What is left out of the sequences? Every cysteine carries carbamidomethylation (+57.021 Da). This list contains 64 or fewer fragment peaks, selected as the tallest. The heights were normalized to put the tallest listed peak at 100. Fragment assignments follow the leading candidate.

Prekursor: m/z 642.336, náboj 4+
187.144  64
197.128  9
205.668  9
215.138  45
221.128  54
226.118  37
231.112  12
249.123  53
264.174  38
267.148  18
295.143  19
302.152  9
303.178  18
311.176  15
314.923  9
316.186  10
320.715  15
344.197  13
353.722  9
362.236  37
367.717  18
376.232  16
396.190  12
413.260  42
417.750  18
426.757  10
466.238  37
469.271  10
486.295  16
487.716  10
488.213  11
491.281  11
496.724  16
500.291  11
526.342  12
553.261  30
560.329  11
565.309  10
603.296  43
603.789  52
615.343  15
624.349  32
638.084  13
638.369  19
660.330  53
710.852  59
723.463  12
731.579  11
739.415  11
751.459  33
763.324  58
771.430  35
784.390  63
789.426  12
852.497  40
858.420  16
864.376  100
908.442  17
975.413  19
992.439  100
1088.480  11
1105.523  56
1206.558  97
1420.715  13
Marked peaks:
- 303.178: y2 +QR
- 466.238: y3 +Y
- 603.296: y4 +H
- 302.152: y4^2+
- 763.324: y5 +C
- 864.376: y6 +T
- 992.439: y7 +Q
- 496.724: y7^2+
- 1105.523: y8 +L
- 553.261: y8^2+
- 1206.558: y9 +T
- 603.789: y9^2+
- 660.330: y10^2+ +I
- 1420.715: y11 +T
- 710.852: y11^2+
- 784.390: y12^2+ +F
- 908.442: y14^2+ +TF
- 413.260: b3 +RKQ
- 638.369: b5 +PQ
- 751.459: b6 +L
- 376.232: b6^2+
- 852.497: b7 +T
- 426.757: b7^2+
- 500.291: b8^2+ +F
- 624.349: b10^2+ +FT
- 975.413: y7-NH3
- 487.716: y7-H2O^2+
- 488.213: y7-NH3^2+
- 1088.480: y8-NH3
- 311.176: b5-NH3^2+
- 367.717: b6-NH3^2+
- 417.750: b7-H2O^2+
- 491.281: b8-H2O^2+
- 565.309: b9-NH3^2+
- 615.343: b10-H2O^2+
- 723.463: a6
- 638.084: p-NH3^4+
- 187.144: int(LT-CO)
- 197.128: int(LT-H2O)
- 215.138: int(LT)
- 221.128: int(TF-CO)
- 226.118: int(QP)
- 231.112: int(TF-H2O)
- 249.123: int(TF)
- 267.148: int(FF-CO)
- 295.143: int(FF)
- 316.186: int(TIT)
- 396.190: int(TFF)
Likeliest peptide: RKQPQLTFFTITLQTCHYQR [confident]
Mods: only the fixed ones; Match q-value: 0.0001; From protein: C->U-editing enzyme APOBEC-1 (Apobec1, P51908); Observed mass: 2565.315 Da; Residues whose order the peaks leave open: R1-Q3, P4-Q5, Q19-R20

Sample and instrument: This one is from Mus musculus. The study profiles protein ubiquitination in mouse macrophages polarized by different stimuli. Macrophages treated with PBS (control), LPS (pro-inflammatory) or IL-4 (alternative stimulation) were subjected to ubiquitin-remnant (K-ε-GG) peptide enrichment and label-free LC-MS/MS, one run per condition. Conditions of this sample: material: macrophages; treatment: lipopolysaccharide; extract: K-ε-GG ubiquitin remnant peptide enrichment. Digestion of the proteins employed trypsin. Spectra from Q Exactive, fragmentation method HCD.